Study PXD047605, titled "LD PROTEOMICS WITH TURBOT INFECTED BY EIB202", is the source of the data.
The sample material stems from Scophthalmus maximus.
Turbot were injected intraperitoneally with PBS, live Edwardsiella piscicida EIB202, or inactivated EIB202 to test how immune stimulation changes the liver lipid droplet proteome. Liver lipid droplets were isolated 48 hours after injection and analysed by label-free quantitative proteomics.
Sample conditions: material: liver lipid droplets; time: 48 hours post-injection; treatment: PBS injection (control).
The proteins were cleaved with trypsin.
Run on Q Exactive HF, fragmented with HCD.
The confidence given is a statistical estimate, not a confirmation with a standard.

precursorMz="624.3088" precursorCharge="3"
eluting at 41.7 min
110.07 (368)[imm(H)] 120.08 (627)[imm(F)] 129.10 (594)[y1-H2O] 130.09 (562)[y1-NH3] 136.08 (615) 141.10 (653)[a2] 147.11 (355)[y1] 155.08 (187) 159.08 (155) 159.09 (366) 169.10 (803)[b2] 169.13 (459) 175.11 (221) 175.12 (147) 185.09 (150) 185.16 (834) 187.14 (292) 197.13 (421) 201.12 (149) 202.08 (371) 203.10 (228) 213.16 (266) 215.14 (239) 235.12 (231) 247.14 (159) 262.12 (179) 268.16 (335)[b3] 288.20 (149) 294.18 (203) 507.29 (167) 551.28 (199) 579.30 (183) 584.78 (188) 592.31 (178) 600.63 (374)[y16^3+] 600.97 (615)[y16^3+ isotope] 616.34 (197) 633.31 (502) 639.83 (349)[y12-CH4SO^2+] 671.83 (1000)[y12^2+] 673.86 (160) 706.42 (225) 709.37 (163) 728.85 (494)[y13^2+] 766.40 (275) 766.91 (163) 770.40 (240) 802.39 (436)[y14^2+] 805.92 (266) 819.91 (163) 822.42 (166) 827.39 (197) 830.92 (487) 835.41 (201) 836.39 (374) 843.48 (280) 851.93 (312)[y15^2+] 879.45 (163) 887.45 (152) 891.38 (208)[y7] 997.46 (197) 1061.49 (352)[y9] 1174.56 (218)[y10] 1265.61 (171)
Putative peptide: APVFNPALGIHEAEM[Oxidation]MK
Match probability: 50%
Could also be: APVFNPALGIHEAEMM[Oxidation]K 45%